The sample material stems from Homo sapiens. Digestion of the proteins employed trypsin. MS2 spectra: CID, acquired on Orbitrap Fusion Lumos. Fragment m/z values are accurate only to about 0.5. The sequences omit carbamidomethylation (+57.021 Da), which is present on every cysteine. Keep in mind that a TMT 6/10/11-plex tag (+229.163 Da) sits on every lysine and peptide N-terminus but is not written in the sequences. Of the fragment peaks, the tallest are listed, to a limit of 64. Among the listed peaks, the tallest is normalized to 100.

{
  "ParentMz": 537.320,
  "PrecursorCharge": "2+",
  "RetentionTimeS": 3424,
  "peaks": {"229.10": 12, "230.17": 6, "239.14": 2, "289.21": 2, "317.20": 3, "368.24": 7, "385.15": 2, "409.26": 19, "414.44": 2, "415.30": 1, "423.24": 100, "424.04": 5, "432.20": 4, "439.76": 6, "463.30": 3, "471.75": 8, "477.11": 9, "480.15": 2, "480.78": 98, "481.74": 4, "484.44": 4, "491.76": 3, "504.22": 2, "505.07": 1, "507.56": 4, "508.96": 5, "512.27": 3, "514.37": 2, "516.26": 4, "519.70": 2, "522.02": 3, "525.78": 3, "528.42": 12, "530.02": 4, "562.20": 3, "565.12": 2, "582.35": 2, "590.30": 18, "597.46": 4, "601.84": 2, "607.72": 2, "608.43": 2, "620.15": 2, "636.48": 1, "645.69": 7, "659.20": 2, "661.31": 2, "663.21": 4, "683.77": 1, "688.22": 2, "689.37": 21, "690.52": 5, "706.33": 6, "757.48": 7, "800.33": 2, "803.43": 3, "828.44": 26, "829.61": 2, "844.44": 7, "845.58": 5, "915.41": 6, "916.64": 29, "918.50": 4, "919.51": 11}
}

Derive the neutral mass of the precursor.
1072.625 Da, found by subtracting 1.00728 from the m/z and multiplying the difference by 2.

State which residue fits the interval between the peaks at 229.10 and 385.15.
The spacing comes out at 156.05. That corresponds to arginine (R), residue mass 156.10.

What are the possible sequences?
* SCLVRPL [confident]

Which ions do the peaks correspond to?
y2+: 229.10
a1+: 289.21
b1+: 317.20
y3-NH3+: 368.24
y3+: 385.15
b5++: 423.24
b2+: 477.11
y4+: 484.44
precursor-H2O++: 528.42
b3+: 590.30
y5+: 597.46
b4+: 689.37
b4+ 13C: 690.52
y6+: 757.48
b5-NH3+: 828.44
b5-NH3+ 13C: 829.61

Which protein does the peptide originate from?
Aldehyde dehydrogenase, dimeric NADP-preferring (ALDH3A1, P30838), residues 427 to 433.

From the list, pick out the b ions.
b1, b2, b3, b4 and b5.